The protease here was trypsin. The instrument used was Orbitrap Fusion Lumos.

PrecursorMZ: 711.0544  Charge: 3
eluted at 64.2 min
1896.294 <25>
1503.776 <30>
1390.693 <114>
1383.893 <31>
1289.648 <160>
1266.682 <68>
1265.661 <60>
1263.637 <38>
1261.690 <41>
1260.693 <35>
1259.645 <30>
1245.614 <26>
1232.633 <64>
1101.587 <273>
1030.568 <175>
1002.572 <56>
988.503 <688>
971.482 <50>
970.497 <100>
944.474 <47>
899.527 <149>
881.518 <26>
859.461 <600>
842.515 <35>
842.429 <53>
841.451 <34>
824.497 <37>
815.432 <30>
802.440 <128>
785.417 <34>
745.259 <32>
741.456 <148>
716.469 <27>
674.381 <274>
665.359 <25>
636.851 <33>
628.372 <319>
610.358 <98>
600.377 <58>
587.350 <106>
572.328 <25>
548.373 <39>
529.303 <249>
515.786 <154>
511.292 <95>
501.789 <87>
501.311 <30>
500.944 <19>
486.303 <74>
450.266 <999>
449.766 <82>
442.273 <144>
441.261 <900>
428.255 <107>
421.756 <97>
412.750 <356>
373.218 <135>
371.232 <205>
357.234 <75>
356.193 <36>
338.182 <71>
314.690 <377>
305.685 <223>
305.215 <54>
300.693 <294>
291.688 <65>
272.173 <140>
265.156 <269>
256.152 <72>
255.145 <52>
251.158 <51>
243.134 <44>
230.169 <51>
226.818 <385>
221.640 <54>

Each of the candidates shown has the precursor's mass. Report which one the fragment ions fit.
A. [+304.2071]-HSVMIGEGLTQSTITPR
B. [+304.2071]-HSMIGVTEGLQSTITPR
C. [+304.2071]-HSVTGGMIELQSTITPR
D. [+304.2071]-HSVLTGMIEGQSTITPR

(D)

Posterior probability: 99%
Ion assignments:
221.640	b(1)(2+)
243.134	internal-IE
255.145	y(2)-NH3
256.152	b(2)-H2O(2+)
265.156	b(2)(2+)
272.173	y(2)
305.215	intact tag
305.685	b(3)-H2O(2+)
314.690	b(3)(2+)
356.193	y(3)-NH3
371.232	b(4)(2+)
373.218	y(3)
412.750	b(5)-H2O(2+)
421.756	b(5)(2+)
441.261	b(6)-H2O(2+)
442.273	b(1)
450.266	b(6)(2+)
486.303	y(4)
501.311	a(2)
511.292	b(2)-H2O
515.786	b(7)(2+)
529.303	b(2)
572.328	b(8)(2+)
587.350	y(5)
600.377	a(3)
610.358	b(3)-H2O
628.372	b(3)
636.851	b(9)(2+)
665.359	b(10)(2+)
674.381	y(6)
741.456	b(4)
785.417	y(7)-NH3
802.440	y(7)
824.497	b(5)-H2O
841.451	y(8)-H2O
842.429	y(8)-NH3
859.461	y(8)
881.518	b(6)-H2O
899.527	b(6)
970.497	y(9)-H2O
971.482	y(9)-NH3
988.503	y(9)
1002.572	a(7)
1030.568	b(7)
1101.587	y(10)
1232.633	y(11)
1289.648	y(12)
1390.693	y(13)
1503.776	y(14)